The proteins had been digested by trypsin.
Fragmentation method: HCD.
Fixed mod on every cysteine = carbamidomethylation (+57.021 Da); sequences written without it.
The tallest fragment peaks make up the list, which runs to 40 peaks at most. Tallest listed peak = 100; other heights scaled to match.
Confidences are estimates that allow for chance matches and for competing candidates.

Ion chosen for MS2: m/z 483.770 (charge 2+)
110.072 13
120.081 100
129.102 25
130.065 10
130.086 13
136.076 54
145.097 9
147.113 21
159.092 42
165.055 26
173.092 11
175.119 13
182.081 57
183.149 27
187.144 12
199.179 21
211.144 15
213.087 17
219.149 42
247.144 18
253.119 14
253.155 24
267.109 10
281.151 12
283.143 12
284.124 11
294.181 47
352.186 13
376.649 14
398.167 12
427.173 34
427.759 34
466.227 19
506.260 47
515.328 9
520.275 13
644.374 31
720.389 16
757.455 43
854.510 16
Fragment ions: 120.08 [immonium F], 506.26 [y(4)], 294.18 [y(2)], 219.15 [a(2)], 129.10 [y(1)-H2O], 147.11 [y(1)], 247.14 [b(2)], 720.39 [y(6)], 352.19 [y(6)-NH3++], 130.09 [y(1)-NH3]
Plausible peptides: {"VFTIPDFK": "95%"}
Molecular formula: C48H71N9O12; Intensity explained: 35%; Cleavages seen: 4 of 7; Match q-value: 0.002; Observed mass: 965.525 Da; Order not shown by the fragments: V1-F2, T3-I4, P5-D6